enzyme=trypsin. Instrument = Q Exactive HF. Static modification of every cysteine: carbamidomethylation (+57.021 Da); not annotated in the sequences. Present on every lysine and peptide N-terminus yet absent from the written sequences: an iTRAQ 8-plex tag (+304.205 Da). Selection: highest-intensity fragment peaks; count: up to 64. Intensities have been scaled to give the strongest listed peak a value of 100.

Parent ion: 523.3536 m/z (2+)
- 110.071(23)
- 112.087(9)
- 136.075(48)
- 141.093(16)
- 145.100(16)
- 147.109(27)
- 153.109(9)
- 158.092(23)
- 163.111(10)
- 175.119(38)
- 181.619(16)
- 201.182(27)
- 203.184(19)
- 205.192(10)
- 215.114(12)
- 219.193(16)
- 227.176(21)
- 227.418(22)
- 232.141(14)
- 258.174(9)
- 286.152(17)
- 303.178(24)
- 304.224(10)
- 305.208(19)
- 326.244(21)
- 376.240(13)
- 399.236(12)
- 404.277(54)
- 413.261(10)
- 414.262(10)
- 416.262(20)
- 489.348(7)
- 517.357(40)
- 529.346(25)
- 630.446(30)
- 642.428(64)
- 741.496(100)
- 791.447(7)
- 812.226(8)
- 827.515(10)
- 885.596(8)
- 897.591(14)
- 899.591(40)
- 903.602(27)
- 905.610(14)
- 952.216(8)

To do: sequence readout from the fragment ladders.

The uncharged mass of the precursor at m/z 523.3536 (2+) is 1044.693 Da.

y ladder, read from the C-terminal end, beginning with water plus a proton (19.018):
y1 175.119: +156.101 = R
y2 232.141: +57.022 = G
y3 303.178: +71.037 = A
y4 416.262: +113.084 = L/I
y5 529.346: +113.084 = L/I
y6 642.428: +113.082 = L/I
Subtract the last y ion from the whole peptide (MH+): 403.27 = V with the terminal +304.21

b series, N-terminal residue first, counted from a proton (1.007):
b1 404.277: +403.270 = V with the terminal +304.21
b2 517.357: +113.080 = L/I
b3 630.446: +113.089 = L/I

Spectrum assigned to VLLLAGR (calc. 1044.696 Da). The mass differences alone cannot distinguish L from I.

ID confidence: 99%
Ions assigned:
mz,ion
642.428,y6
404.277,b1
517.357,b2
175.119,y1
630.446,b3
529.346,y5
303.178,y3
158.092,y1-NH3
416.262,y4
286.152,y3-NH3
232.141,y2
399.236,y4-NH3
215.114,y2-NH3
112.087,immonium R-NH3